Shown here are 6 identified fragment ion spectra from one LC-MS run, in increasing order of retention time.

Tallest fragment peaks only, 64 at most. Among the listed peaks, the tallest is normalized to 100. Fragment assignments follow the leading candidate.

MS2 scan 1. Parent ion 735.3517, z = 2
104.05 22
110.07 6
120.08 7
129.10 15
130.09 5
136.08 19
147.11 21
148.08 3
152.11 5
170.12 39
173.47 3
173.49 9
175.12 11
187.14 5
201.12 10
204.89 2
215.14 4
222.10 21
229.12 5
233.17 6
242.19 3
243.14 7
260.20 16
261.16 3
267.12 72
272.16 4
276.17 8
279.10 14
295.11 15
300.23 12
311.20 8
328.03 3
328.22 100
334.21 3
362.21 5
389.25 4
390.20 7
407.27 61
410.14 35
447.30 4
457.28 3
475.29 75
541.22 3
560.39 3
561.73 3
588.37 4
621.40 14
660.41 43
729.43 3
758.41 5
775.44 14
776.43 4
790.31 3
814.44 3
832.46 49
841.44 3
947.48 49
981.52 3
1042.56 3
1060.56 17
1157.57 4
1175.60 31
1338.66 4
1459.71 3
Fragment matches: 175.12: y(1) +R, 276.17: y(2) +T, 389.25: y(3) +I, 660.41: y(5) +GK[hydroxyisobutyryl], 775.44: y(6) +D, 832.46: y(7) +G, 947.48: y(8) +D, 1060.56: y(9) +L, 1175.60: y(10) +D, 1338.66: y(11) +Y, 295.11: b(2) +MY, 410.14: b(3) +D, 758.41: y(6)-NH3, 814.44: y(7)-H2O, 1042.56: y(9)-H2O, 1157.57: y(10)-H2O, 267.12: a(2), 187.14: IT-CO internal, 201.12: DL-CO internal, 215.14: IT internal, 229.12: DL internal, 272.16: GK[hydroxyisobutyryl] internal, 279.10: YD internal, 300.23: K[hydroxyisobutyryl]I-CO internal, 328.22: K[hydroxyisobutyryl]I internal, 104.05: immonium M, 136.08: immonium Y
Proposed peptides: {"MYDLDGDGK[hydroxyisobutyryl]ITR": "90%"}
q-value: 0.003; Protein match: Visinin-like protein 1 (Vsnl1, P62761); Order not shown by the fragments: G8-K9

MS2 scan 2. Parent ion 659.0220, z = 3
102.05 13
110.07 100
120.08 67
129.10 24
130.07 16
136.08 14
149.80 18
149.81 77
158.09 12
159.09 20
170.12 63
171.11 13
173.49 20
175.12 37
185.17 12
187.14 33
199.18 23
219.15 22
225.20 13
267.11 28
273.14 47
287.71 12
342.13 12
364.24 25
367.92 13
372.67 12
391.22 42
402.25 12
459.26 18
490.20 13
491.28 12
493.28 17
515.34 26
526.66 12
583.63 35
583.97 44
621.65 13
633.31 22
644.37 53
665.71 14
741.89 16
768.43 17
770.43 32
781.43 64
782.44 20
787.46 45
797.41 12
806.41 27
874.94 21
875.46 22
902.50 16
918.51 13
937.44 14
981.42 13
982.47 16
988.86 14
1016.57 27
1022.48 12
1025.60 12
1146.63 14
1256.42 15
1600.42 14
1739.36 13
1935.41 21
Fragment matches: 175.12: y(1) +R, 402.25: y(3) +VQ, 515.34: y(4) +L, 644.37: y(5) +E, 781.43: y(6) +H, 391.22: y(6)++, 741.89: y(11)++, 806.41: y(12)++ +E, 874.94: y(13)++ +H, 583.63: y(13)+++, 364.24: b(3) +LLH, 493.28: b(4) +E, 982.47: b(7) +C[Carbamidomethyl]K[hydroxyisobutyryl]D, 158.09: y(1)-NH3, 797.41: y(12)-H2O++, 199.18: a(2), 490.20: C[Carbamidomethyl]K[hydroxyisobutyryl]D internal, 102.05: immonium E, 110.07: immonium H, 583.97: y(13)+++ isotope
Proposed peptides: {"LLHEC[Carbamidomethyl]K[hydroxyisobutyryl]DLVHELVQR": "90%"}
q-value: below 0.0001; Protein match: Tumor necrosis factor alpha-induced protein 8-like protein 3 (Tnfaip8l3, Q3TBL6); Order not shown by the fragments: C5-D7, L8-V9, V13-Q14

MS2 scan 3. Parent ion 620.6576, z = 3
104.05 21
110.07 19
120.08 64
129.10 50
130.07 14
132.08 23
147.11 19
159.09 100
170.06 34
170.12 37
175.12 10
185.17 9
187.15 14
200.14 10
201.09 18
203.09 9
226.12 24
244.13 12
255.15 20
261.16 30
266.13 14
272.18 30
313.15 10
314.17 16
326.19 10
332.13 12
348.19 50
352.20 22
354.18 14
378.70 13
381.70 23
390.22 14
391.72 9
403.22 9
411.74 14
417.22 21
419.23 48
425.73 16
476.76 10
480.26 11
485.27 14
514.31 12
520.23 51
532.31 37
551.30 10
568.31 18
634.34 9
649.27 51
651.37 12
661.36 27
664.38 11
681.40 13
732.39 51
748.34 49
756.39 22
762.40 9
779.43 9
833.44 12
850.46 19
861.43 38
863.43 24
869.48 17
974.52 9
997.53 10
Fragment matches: 147.11: y(1) +K, 261.16: y(2) +N, 348.19: y(3) +S, 419.23: y(4) +A, 532.31: y(5) +L, 661.36: y(6) +E, 732.39: y(7) +A, 863.43: y(8) +M, 514.31: b(3) +WLK[hydroxyisobutyryl], 326.19: b(4)++ +H, 779.43: b(5) +Q, 390.22: b(5)++, 850.46: b(6) +A, 425.73: b(6)++, 997.53: b(7) +F, 129.10: y(1)-H2O, 244.13: y(2)-NH3, 634.34: b(4)-NH3, 762.40: b(5)-NH3, 381.70: b(5)-NH3++, 833.44: b(6)-NH3, 417.22: b(6)-NH3++, 272.18: a(2), 201.09: AE internal, 203.09: MA internal, 266.13: HQ internal, 314.17: AEL internal, 332.13: MAE internal, 352.20: K[hydroxyisobutyryl]H internal, 480.26: K[hydroxyisobutyryl]HQ internal, 551.30: K[hydroxyisobutyryl]HQA internal, 104.05: immonium M, 110.07: immonium H, 120.08: immonium F, 159.09: immonium W
Proposed peptides: {"WLK[hydroxyisobutyryl]HQAFMAELASNK": "85%", "none of these": "15%"}
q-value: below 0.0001; Protein match: Spectrin beta chain, non-erythrocytic 1 (Sptbn1, Q62261); Order not shown by the fragments: W1-K3

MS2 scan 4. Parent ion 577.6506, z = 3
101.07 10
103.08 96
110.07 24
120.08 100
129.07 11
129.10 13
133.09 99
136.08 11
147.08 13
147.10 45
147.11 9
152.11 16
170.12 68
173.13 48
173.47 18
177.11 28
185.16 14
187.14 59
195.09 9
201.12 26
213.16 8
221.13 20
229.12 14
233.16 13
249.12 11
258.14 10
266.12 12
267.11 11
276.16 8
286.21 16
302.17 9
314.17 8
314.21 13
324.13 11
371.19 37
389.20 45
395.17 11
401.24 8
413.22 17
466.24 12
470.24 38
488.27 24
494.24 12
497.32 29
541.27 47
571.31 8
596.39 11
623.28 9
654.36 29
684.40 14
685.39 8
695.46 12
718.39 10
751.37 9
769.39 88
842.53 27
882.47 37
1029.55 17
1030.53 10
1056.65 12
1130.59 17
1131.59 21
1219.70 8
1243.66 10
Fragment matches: 147.11: y(1) +K, 276.16: y(2) +E, 413.22: y(3) +H, 470.24: y(4) +G, 541.27: y(5) +A, 654.36: y(6) +L, 769.39: y(7) +D, 882.47: y(8) +I, 1029.55: y(9) +F, 1130.59: y(10) +T, 389.20: b(3) +SSK[hydroxyisobutyryl], 488.27: b(4) +V, 129.10: y(1)-H2O, 258.14: y(2)-H2O, 751.37: y(7)-H2O, 371.19: b(3)-H2O, 684.40: b(6)-H2O, 147.08: a(2), 266.12: AGH internal, 314.21: VIT internal, 324.13: GHE internal, 395.17: AGHE internal, 401.24: SK[hydroxyisobutyryl]V internal, 110.07: immonium H, 120.08: immonium F, 1131.59: y(10) isotope
Proposed peptides: {"SSK[hydroxyisobutyryl]VITFIDLAGHEK": "90%"}
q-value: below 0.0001; Protein match: GTP-binding protein 1 (Gtpbp1, O08582); Order not shown by the fragments: S1-K3

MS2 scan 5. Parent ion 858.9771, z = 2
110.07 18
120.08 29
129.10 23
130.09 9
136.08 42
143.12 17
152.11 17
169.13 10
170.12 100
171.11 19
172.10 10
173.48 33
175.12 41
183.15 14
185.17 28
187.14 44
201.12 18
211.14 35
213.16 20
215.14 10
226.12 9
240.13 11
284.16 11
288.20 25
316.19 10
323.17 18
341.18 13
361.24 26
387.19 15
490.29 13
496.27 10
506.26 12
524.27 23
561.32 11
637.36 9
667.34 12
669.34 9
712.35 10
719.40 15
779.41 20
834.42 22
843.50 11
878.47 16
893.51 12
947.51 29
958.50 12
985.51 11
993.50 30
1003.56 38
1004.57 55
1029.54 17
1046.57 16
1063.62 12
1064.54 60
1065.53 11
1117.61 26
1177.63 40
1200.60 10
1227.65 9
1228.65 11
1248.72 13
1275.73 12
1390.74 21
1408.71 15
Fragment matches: 361.24: y(2) +K[hydroxyisobutyryl]K, 490.29: y(3) +E, 561.32: y(4) +A, 719.40: y(6) +SA, 834.42: y(7) +D, 947.51: y(8) +L, 1046.57: y(9) +V, 1117.61: y(10) +A, 171.11: b(2) +GL, 1227.65: b(13), 129.10: y(1)-H2O, 130.09: y(1)-NH3, 1029.54: y(9)-NH3, 1228.65: y(11)-NH3, 240.13: b(3)-H2O, 341.18: b(4)-H2O, 143.12: a(2)
Proposed peptides: {"GLSTLQAVLDSAAEK[hydroxyisobutyryl]K": "90%"}
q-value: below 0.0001; Protein match: Glutamate receptor 2 (Gria2, P23819); Order not shown by the fragments: G1-L2, S3-Q6, S11-A12, K15-K16

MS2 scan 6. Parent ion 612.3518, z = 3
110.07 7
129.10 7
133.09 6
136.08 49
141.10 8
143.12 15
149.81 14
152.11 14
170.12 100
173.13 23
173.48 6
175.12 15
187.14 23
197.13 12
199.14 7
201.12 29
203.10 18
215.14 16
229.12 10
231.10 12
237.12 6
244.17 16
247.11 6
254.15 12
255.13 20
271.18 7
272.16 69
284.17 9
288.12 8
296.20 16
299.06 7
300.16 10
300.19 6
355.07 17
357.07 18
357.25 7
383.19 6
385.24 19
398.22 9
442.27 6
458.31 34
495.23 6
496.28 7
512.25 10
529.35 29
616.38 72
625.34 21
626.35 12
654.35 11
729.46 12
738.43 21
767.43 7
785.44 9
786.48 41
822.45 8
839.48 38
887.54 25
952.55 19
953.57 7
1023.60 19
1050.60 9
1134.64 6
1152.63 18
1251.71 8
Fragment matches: 175.12: y(1) +R, 458.31: y(4) +GLL, 529.35: y(5) +A, 616.38: y(6) +S, 729.46: y(7) +L, 786.48: y(8) +G, 887.54: y(9) +T, 1050.60: y(10) +Y, 231.10: b(2) +TE, 288.12: b(3) +G, 785.44: b(7), 271.18: y(2)-NH3, 383.19: b(4)-H2O, 654.35: b(6)-H2O, 767.43: b(7)-H2O, 822.45: b(16)-NH3++, 203.10: a(2), 254.15: TGL-H2O internal, 272.16: TGL internal, 300.16: EGL internal, 385.24: GLK[hydroxyisobutyryl] internal, 442.27: GLK[hydroxyisobutyryl]G internal, 136.08: immonium Y
Proposed peptides: {"TEGLK[hydroxyisobutyryl]GIYTGLSAGLLR": "90%"}
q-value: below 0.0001; Protein match: Mitochondrial 2-oxoglutarate/malate carrier protein (Slc25a11, Q9CR62); Order not shown by the fragments: T1-E2, L4-I7, G14-L16

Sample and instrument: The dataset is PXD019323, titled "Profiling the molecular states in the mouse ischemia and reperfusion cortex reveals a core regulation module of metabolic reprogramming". Taxon: Mus musculus. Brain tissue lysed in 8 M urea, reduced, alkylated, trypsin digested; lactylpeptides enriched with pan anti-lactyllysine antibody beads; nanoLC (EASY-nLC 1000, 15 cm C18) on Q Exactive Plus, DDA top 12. Digestion enzyme: trypsin. Mass spectrometer Q Exactive Plus, fragmentation HCD.